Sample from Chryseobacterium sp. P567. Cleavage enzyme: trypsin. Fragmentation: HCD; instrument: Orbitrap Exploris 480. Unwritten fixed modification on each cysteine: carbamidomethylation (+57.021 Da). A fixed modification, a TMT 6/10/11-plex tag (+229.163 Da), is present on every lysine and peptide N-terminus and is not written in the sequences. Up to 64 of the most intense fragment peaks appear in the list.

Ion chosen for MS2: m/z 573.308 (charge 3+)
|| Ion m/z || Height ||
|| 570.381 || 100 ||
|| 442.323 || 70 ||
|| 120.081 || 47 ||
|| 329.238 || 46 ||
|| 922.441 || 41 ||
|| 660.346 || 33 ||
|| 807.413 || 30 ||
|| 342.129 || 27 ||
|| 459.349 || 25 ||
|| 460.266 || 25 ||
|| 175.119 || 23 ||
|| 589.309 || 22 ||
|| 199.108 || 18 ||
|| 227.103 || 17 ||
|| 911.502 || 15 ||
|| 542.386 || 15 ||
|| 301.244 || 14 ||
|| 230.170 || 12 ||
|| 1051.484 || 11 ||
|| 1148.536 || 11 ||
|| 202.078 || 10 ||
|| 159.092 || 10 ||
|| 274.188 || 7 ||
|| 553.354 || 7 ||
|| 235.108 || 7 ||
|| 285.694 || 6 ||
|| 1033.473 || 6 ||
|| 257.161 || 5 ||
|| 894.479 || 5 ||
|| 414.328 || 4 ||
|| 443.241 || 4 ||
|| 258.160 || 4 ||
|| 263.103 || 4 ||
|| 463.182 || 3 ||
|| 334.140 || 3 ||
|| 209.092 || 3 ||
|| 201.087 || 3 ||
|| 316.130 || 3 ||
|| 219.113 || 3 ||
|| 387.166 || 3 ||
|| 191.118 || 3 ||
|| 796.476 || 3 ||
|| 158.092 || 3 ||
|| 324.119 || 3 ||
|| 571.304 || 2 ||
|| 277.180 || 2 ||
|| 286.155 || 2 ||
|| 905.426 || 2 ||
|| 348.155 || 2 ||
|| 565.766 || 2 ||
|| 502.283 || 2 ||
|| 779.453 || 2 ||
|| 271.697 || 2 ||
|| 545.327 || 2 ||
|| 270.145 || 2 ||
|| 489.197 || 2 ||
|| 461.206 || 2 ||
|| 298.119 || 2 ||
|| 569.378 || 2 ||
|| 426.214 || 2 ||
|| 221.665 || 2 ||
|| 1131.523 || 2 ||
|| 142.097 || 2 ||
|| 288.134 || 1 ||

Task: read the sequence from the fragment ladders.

A neutral mass of 1716.902 Da follows from the precursor at m/z 573.308 with charge 3+.

With water plus a proton (19.018) as the starting point, the y ladder from the C-terminus reads:
y1 175.119: +156.101 = R
y2 274.188: +99.069 = V
y3 460.266: +186.078 = W
y4 589.309: +129.043 = E
y5 660.346: +71.037 = A
y6 807.413: +147.067 = F
y7 922.441: +115.028 = D
y8 1051.484: +129.043 = E
y9 1148.536: +97.052 = P
Beyond the last y ion, up to the whole peptide (MH+): 569.37 = an unassigned stretch

For the b series, read from the N-terminus and start from a proton (1.007):
b1 329.238: +328.231 = V with the terminal +229.16
b2 442.323: +113.085 = L/I
b3 570.381: +128.058 = Q
b5 796.476: +226.095 = possibly E + P (order not shown)
b6 911.502: +115.026 = D

Match: VLQPEDFAEWVR, calculated mass 1716.904 Da. Note that the steps do not separate L from I.

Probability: 0.99
Fragment matches:
- 175.119: y1
- 274.188: y2
- 460.266: y3
- 589.309: y4
- 660.346: y5
- 807.413: y6
- 922.441: y7
- 1051.484: y8
- 1148.536: y9
- 329.238: b1
- 442.323: b2
- 570.381: b3
- 796.476: b5
- 911.502: b6
- 158.092: y1-NH3
- 257.161: y2-NH3
- 443.241: y3-NH3
- 571.304: y4-H2O
- 286.155: y4-H2O++
- 1033.473: y8-H2O
- 565.766: y9-H2O++
- 553.354: b3-NH3
- 779.453: b5-NH3
- 894.479: b6-NH3
- 301.244: a1
- 414.328: a2
- 542.386: a3
- 191.118: internal FA-CO
- 199.108: internal PE-CO
- 201.087: internal AE
- 209.092: internal PE-H2O
- 219.113: internal FA
- 227.103: internal PE
- 235.108: internal DF-CO
- 263.103: internal DF
- 288.134: internal EW-CO
- 298.119: internal EW-H2O
- 316.130: internal EW
- 324.119: internal PED-H2O
- 334.140: internal DFA
- 342.129: internal PED
- 348.155: internal FAE
- 387.166: internal AEW
- 463.182: internal EDFA
- 489.197: internal PEDF
- 120.081: Imm-F
- 159.092: Imm-W
- 230.170: cleaved tag